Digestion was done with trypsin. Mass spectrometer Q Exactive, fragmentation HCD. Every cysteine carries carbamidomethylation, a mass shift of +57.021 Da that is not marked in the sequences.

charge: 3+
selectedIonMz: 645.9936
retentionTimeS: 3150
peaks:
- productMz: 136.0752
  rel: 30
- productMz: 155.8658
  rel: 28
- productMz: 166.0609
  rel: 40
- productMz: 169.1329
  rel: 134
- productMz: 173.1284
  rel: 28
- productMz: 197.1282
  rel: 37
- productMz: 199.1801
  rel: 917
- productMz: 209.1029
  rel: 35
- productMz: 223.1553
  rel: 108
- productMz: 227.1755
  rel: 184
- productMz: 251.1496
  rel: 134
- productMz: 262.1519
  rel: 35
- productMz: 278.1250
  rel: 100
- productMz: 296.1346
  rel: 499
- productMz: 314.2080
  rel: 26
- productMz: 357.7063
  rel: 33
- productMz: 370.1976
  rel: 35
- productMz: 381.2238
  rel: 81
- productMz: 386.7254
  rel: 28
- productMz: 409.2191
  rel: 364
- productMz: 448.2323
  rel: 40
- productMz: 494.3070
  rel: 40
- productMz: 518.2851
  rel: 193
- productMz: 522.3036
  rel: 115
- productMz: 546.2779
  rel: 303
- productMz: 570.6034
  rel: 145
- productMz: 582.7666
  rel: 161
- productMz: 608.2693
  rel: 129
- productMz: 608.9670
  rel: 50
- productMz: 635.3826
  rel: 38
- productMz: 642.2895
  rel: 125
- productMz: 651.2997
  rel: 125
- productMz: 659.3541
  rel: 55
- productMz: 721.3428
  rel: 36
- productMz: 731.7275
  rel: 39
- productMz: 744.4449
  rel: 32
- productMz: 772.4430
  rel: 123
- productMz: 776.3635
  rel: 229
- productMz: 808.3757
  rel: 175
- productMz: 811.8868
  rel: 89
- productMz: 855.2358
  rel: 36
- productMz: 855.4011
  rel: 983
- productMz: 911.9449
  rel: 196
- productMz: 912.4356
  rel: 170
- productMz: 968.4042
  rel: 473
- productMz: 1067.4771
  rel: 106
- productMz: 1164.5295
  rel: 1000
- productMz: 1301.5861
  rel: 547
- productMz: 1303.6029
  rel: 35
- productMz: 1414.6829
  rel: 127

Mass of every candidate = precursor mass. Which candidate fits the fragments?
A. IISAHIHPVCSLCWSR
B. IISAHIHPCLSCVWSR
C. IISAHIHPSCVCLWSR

Which one? A, IISAHIHPVCSLCWSR.

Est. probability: 0.99
Fragment annotation: 169.1329 (PV-CO internal) | 197.1282 (PV internal) | 199.1801 (a2) | 209.1029 (AH internal) | 223.1553 (HI-CO internal) | 227.1755 (b2) | 251.1496 (HI internal) | 262.1519 (y2) | 278.1250 (SAH-H2O internal) | 296.1346 (SAH internal) | 314.2080 (b3) | 386.7254 (b7²⁺) | 409.2191 (ISAH internal) | 448.2323 (y3) | 494.3070 (a5) | 522.3036 (b5) | 570.6034 (y14³⁺) | 582.7666 (y9²⁺) | 608.2693 (y4) | 635.3826 (b6) | 642.2895 (y10-H2O²⁺) | 651.2997 (y10²⁺) | 721.3428 (y5) | 772.4430 (b7) | 776.3635 (y12²⁺) | 808.3757 (y6) | 811.8868 (y13²⁺) | 855.4011 (y14²⁺) | 911.9449 (y15²⁺) | 968.4042 (y7) | 1067.4771 (y8) | 1164.5295 (y9) | 1301.5861 (y10) | 1414.6829 (y11)